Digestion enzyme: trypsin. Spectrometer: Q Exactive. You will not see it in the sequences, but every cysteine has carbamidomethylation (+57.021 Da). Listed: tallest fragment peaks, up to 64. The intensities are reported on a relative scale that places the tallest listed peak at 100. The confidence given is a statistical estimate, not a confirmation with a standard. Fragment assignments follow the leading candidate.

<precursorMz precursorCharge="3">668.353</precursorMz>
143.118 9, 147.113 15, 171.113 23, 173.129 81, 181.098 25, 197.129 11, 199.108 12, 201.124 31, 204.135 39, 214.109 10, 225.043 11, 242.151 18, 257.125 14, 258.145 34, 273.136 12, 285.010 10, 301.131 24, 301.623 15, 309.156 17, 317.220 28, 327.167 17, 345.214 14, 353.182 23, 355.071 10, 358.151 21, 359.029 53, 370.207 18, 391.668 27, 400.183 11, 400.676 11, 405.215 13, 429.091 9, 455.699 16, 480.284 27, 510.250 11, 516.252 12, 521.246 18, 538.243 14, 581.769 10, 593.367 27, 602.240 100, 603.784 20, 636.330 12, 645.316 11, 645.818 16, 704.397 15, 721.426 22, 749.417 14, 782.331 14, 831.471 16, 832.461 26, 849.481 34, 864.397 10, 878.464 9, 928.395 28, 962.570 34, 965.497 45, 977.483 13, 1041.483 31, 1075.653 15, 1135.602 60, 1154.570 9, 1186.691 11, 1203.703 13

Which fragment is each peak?
m/z 147.11: y(1) +K
m/z 204.14: y(2) +G
m/z 317.22: y(3) +L
m/z 480.28: y(4) +Y
m/z 593.37: y(5) +L
m/z 721.43: y(6) +Q
m/z 849.48: y(7) +Q
m/z 962.57: y(8) +L
m/z 1075.65: y(9) +L
m/z 1203.70: y(10) +Q
m/z 301.13: b(2) +HY
m/z 358.15: b(3) +G
m/z 602.24: b(5) +PM[+15.9949]
m/z 301.62: b(5)²⁺
m/z 400.68: b(7)²⁺ +PT
m/z 928.40: b(8) +Q
m/z 1041.48: b(9) +L
m/z 521.25: b(9)²⁺
m/z 1154.57: b(10) +L
m/z 704.40: y(6)-NH3
m/z 832.46: y(7)-NH3
m/z 1186.69: y(10)-NH3
m/z 538.24: b(5)-CH4SO
m/z 782.33: b(7)-H2O
m/z 391.67: b(7)-H2O²⁺
m/z 864.40: b(8)-CH4SO
m/z 455.70: b(8)-H2O²⁺
m/z 977.48: b(9)-CH4SO
m/z 273.14: a(2)
m/z 143.12: internal LG-CO
m/z 171.11: internal LG
m/z 181.10: internal PT-H2O
m/z 199.11: internal PT
m/z 242.15: internal QL
m/z 257.13: internal QQ
m/z 309.16: internal PTQ-H2O
m/z 327.17: internal PTQ
m/z 370.21: internal LQQ
m/z 405.22: internal QLY

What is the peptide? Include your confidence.
1. HYGPM[+15.9949]PTQLLQQLYLGK, 99%
Likely co-fragmented peptide: TVGLSELNEVFK [z=2] - b(2) 201.12, b(3) 258.15, y(6) 749.42, y(7) 878.46, y(8) 965.50, y(10) 1135.60